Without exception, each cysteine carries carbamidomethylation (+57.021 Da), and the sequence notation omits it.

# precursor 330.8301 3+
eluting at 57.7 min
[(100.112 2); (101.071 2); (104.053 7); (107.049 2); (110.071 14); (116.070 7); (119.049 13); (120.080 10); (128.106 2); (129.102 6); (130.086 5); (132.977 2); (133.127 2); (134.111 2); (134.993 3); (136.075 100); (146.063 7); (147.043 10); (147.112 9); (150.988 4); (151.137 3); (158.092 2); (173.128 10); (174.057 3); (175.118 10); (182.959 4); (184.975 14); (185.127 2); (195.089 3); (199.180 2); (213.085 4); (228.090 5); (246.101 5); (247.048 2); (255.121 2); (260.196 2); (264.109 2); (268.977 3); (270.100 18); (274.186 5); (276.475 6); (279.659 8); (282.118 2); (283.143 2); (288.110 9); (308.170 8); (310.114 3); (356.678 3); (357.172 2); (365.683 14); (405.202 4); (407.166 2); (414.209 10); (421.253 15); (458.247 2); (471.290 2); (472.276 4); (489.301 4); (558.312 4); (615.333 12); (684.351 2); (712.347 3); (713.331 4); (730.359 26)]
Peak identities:
| m/z | ion |
|---|---|
| 175.118 | y1+ +R |
| 274.186 | y2+ +V |
| 421.253 | y3+ +F |
| 558.312 | y4+ +H |
| 279.659 | y4++ |
| 615.333 | y5+ +G |
| 308.170 | y5++ |
| 730.359 | y6+ +N[+0.9840] |
| 365.683 | y6++ |
| 414.209 | y7++ +P |
| 276.475 | y7+++ |
| 158.092 | y1-NH3+ |
| 713.331 | y6-NH3+ |
| 357.172 | y6-NH3++ |
| 213.085 | int(PN[+0.9840]) |
| 310.114 | int(N[+0.9840]GH) |
| 407.166 | int(PN[+0.9840]GH) |
| 110.071 | immonium H |
| 120.080 | immonium F |
| 136.075 | immonium Y |
Ranking:
  YPN[+0.9840]GHFVR 0.99
Modifications: deamidation on N3
Calculated monoisotopic mass: 989.4719 Da
Share of listed intensity explained: 56%
Observed mass: 989.468 Da
Stretches of unproven order: none

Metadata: Species of origin: Homo sapiens. Recorded for this sample: material: cultured cells; method: SILAC triplex (light, medium, heavy), Q Exactive HCD DDA; mixed cell types: embryonic stem cells, embryonic stem cell-derived MSC, bone marrow-derived MSC; extract: nuclear protein fraction; fraction: 11. Precursors were fragmented using HCD.